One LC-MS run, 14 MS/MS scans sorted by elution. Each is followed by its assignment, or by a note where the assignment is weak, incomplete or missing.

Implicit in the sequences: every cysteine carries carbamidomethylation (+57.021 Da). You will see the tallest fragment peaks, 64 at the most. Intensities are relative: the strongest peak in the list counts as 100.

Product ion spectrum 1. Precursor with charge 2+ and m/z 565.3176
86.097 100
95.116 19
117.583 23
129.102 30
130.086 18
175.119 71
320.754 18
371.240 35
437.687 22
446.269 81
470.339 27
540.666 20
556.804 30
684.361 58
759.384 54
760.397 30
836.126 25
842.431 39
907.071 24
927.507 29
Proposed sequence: ITRPTDSAIR
Reliability: strong
Lower-ranked matches: nothing close
What each peak is: immonium L/I 86.097, y1 175.119, b3 371.240, y4 446.269, precursor-NH3++ 556.804, b6 684.361, y7 759.384, b8 842.431

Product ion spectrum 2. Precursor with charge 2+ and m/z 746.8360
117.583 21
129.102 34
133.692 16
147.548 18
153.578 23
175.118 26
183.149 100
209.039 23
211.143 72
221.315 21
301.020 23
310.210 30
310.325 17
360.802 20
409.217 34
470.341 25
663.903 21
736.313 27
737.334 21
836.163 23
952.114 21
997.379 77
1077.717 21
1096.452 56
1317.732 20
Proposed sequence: GEPIVCTPDDAYR
Reliability: strong
Lower-ranked matches: nothing close
What each peak is: y1 175.118, y3 409.217, y6 736.313, y9 1096.452

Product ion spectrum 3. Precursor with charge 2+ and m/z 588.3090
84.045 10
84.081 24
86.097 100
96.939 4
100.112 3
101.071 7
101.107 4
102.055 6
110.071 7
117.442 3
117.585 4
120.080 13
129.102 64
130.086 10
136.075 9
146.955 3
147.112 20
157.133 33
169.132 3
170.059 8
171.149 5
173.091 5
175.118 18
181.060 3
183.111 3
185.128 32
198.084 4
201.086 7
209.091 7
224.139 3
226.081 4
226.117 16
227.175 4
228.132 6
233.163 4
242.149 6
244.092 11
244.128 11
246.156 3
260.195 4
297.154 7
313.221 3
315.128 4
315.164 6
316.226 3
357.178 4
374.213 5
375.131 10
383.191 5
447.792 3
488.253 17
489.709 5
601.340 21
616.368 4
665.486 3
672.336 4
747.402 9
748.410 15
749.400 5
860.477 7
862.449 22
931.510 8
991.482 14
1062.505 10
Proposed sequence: IAENFLNQAR
Reliability: very strong
Lower-ranked matches: nothing close
What each peak is: immonium E-H2O 84.045, immonium L/I 86.097, immonium Q 101.071, immonium E 102.055, immonium F 120.080, a2 157.133, int. AE-CO 173.091, y1 175.118, b2 185.128, int. AE 201.086, int. EN-H2O 226.081, int. LN 228.132, int. EN 244.092, y2 246.156, int. AEN 315.128, y3 374.213, y4 488.253, y5 601.340, y6 748.410, y7 862.449, y8 991.482

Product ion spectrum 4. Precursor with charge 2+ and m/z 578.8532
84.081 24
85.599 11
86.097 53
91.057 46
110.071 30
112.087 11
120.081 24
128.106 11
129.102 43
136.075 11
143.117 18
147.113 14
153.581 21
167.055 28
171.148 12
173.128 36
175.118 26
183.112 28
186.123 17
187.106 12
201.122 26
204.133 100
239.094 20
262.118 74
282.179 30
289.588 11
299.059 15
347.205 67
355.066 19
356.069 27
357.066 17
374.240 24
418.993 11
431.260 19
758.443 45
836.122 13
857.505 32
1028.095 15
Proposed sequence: VTVVSANVIVR
Reliability: strong
Lower-ranked matches: nothing close
What each peak is: immonium L/I 86.097, immonium R-NH3 112.087, a2 173.128, y1 175.118, b2-H2O 183.112, b2 201.122, b3-H2O 282.179, y7 758.443, y8 857.505

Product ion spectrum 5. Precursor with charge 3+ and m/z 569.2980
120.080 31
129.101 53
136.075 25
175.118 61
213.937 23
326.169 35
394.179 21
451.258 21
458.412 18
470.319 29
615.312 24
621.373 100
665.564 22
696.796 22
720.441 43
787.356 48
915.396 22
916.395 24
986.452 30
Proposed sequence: LRTEDGDQAVGLIYR
Reliability: strong
Lower-ranked matches: nothing close
What each peak is: immonium Y 136.075, y1 175.118, b7++ 394.179, y3 451.258, b5 615.312, y5 621.373, y6 720.441, b7 787.356, b9 986.452

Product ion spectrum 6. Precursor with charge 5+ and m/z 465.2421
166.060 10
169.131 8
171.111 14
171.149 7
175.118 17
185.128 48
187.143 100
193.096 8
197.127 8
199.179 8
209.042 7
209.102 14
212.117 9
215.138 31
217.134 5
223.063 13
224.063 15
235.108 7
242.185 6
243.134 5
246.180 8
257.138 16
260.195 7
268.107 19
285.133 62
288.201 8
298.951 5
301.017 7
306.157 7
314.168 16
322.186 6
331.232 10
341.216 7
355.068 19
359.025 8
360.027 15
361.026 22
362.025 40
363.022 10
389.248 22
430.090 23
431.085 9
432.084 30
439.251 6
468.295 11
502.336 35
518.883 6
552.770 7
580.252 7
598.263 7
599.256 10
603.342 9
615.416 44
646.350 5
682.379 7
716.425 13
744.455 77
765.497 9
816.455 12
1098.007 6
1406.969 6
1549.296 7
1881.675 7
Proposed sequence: TIFHPTDFSADSHTALIHALK
Reliability: strong
Lower-ranked matches: nothing close
What each peak is: a2 187.143, b2-H2O 197.127, b2 215.138, y2-H2O 242.185, y2 260.195, y3 331.232, y4 468.295, y11++ 603.342, y13++ 682.379, y7 765.497

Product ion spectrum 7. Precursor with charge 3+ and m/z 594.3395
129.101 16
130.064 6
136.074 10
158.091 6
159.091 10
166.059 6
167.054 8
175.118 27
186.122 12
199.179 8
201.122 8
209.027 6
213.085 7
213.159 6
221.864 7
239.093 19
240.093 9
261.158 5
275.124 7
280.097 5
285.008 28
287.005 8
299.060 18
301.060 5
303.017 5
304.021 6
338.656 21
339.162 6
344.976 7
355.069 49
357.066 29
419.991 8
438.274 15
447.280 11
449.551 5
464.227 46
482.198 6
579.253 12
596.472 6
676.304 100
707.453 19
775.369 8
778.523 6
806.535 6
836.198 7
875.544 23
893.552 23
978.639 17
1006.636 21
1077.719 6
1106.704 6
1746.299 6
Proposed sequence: LIRPGLGVSLVPDSMAR
Reliability: very strong
Lower-ranked matches: nothing close
What each peak is: y1-NH3 158.091, y1 175.118, a2 199.179, int. SL 201.122, int. PD 213.085, int. LV 213.159, y6++ 338.656, b9-H2O++ 438.274, b9++ 447.280, y4 464.227, y5 579.253, y6 676.304, b7 707.453, y7 775.369, b9-H2O 875.544, b9 893.552, a10 978.639, b10 1006.636

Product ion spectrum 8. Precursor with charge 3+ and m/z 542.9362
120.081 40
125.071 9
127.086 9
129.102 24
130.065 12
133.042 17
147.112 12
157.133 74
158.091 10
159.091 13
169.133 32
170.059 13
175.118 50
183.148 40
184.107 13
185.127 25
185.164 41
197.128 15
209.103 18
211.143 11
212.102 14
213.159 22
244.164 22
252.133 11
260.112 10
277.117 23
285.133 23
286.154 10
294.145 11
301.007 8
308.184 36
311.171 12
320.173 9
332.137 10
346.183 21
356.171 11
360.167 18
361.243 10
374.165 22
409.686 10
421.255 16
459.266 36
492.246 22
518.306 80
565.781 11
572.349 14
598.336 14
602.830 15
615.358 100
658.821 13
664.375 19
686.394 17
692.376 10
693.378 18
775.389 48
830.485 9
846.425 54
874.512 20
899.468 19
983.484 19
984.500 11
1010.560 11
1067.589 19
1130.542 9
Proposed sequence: NPVWFHACPPFVR
Reliability: very strong
Lower-ranked matches: nothing close
What each peak is: immonium F 120.081, immonium C(cam) 133.042, y1-NH3 158.091, immonium W 159.091, int. PV-CO 169.133, y1 175.118, a2 184.107, int. PV 197.128, int. HA 209.103, b2 212.102, int. FH 285.133, int. VW 286.154, b3-NH3 294.145, y5++ 308.184, b3 311.171, int. FHA 356.171, y3 421.255, y8++ 492.246, y4 518.306, y9++ 565.781, y5-NH3 598.336, y5 615.358, y10++ 658.821, y6 775.389, y7 846.425, y8 983.484, y9 1130.542
Probably co-isolated: VLVLHGPNLNLLGNR/3 at m/z 543.66, with b2 213.159, y3 346.183, y4 459.266, y5 572.349, y6 686.394, b8 830.485, y10 1067.589

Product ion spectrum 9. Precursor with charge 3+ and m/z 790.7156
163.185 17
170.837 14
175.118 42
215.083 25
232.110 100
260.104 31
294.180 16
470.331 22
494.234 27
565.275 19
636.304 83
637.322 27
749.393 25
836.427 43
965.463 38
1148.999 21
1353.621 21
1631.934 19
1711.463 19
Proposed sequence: CVSGTKPITTMTQESIAAMTSR
Reliability: strong
Lower-ranked matches: nothing close
What each peak is: y1 175.118, a2 232.110, b2 260.104, y4 494.234, y5 565.275, y6 636.304, y7 749.393, y8 836.427, y9 965.463

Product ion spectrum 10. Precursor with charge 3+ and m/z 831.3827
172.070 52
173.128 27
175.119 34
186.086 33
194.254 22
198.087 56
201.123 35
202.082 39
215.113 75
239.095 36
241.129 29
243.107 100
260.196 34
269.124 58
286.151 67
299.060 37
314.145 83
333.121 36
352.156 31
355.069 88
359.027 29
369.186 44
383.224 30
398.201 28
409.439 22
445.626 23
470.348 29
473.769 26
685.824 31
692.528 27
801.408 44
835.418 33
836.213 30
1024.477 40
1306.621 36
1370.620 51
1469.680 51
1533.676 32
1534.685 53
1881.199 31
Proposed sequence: AGGGAMNSLTVYFDDKTNM(ox)DQLK
Reliability: strong
Lower-ranked matches: nothing close
What each peak is: int. GGG 172.070, b3 186.086, a4 215.113, b4 243.107, y2 260.196, a5 286.151, b5 314.145, int. MNS 333.121, y7-CH4SO 801.408, y17++ 1024.477, y11-CH4SO 1306.621, y11 1370.620, y12-CH4SO 1469.680, y12 1533.676, y12 M+1 1534.685

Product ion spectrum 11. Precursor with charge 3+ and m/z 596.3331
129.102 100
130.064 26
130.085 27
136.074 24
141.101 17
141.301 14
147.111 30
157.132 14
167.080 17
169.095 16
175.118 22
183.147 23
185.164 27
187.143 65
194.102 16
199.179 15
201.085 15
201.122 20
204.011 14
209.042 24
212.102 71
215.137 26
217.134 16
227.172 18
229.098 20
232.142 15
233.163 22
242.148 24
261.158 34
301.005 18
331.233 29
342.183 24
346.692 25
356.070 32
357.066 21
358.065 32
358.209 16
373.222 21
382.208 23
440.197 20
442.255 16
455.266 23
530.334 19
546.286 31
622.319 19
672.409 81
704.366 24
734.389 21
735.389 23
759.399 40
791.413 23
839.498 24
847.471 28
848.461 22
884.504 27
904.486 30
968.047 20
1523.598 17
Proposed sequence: IPFKEFAAPNPMLLAK
Reliability: strong
Lower-ranked matches: nothing close
What each peak is: y1-H2O 129.102, y1-NH3 130.085, y1 147.111, a2 183.147, y2-NH3 201.122, y3 331.233, b3 358.209, y8++ 442.255, y6 672.409, b8 904.486

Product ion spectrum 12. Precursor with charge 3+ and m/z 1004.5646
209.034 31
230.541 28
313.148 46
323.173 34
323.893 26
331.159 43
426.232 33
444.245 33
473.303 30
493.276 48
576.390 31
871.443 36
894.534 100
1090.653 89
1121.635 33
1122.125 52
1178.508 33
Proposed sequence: ITASAINVGSGTIQTSHGLLPVPGPAVAALAK
Reliability: weak
Lower-ranked matches: nothing close
What each peak is: int. TASA 331.159, b5-H2O 426.232, b5 444.245, y5 473.303, int. PGPAVA 493.276, y10 894.534, y12 1090.653, y24++ 1121.635

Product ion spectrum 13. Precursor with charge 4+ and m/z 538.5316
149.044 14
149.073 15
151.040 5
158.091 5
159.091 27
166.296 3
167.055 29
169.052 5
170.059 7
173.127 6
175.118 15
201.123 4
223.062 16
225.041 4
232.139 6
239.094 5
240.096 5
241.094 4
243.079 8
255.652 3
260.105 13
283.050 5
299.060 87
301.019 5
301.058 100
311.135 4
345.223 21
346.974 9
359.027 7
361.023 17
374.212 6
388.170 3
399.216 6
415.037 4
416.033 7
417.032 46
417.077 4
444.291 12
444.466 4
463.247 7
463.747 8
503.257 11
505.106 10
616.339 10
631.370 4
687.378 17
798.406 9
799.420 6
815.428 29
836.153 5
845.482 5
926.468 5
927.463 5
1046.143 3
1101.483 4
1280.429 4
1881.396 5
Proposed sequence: VDNPHTKPFGLWEWVIGR
Reliability: weak
Lower-ranked matches: nothing close
What each peak is: y1-NH3 158.091, immonium W 159.091, y1 175.118, y2 232.139, b3-H2O 311.135, y3 345.223, y4 444.291

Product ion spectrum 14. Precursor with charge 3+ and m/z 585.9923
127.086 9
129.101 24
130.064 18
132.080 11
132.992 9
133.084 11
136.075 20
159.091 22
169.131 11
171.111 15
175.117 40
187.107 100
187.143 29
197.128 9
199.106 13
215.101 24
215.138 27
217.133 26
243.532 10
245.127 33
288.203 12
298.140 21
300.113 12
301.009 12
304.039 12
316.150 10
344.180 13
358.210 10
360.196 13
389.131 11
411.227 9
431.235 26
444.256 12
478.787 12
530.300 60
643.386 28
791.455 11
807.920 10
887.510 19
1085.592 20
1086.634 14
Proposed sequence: DVTLELPTPFIVAQGR
Reliability: very strong
Lower-ranked matches: nothing close
What each peak is: int. VA 171.111, y1 175.117, a2 187.107, int. TL-CO 187.143, int. TL-H2O 197.128, int. PT 199.106, b2 215.101, int. TL 215.138, int. PF-CO 217.133, int. PF 245.127, b3-H2O 298.140, b3 316.150, int. TLE 344.180, int. PFI 358.210, y3 360.196, b4-H2O 411.227, y4 431.235, y8++ 444.256, y5 530.300, y6 643.386, y8 887.510, y10 1085.592

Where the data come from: Sample species: Nitrospira moscoviensis. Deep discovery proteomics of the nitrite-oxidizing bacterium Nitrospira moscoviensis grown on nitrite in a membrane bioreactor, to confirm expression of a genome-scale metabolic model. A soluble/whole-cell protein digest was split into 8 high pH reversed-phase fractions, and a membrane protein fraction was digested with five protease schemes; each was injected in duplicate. The sample: run type: fraction series; strain: M-1; genome: NZ_CP011801.1; material: cells; medium: NOB mineral salts medium with nitrite; setting: membrane bioreactor, steady state; extract: soluble protein fraction, high pH reversed-phase fractionated; fraction: high pH fraction 8. Digestion was done with trypsin. Spectra from Q Exactive.